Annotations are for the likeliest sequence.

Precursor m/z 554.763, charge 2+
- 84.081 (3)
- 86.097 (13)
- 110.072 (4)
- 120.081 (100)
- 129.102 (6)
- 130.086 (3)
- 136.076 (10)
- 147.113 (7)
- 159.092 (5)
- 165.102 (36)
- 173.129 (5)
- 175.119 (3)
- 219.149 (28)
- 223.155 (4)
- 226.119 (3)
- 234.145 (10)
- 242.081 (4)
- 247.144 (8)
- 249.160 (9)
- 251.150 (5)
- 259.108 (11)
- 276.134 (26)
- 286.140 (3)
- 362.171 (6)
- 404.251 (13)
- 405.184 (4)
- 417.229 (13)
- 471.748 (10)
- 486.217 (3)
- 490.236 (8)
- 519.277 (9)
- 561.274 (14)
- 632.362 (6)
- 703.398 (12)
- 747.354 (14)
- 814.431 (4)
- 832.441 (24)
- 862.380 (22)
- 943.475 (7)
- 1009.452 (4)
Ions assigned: y1 175.119; y4 490.236; y5 561.274; y6 747.354; y7 862.380; y8 1009.452; b2 247.144; b3 362.171; a2 219.149; imm(F) 120.081; imm(W) 159.092
Call: VFDWANNSR
Conf.: very high
Modifications: none | Chemical formula: C49H69N15O15 | Bonds covered: 6 of 8 | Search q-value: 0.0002 | Protein: AAA+ ATPase domain-containing protein (PSYICH_LOCUS5136, A0A9P0CT69) | Taxon: Psylliodes chrysocephalus | Precursor neutral mass: 1107.511 Da

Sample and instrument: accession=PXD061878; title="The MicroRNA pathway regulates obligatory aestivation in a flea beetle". The material is from Psylliodes chrysocephalus. Experimental condition: material: whole body, adult females (pool of 4). Proteolysis was carried out with trypsin. Instrument = Q Exactive; fragmentation = HCD.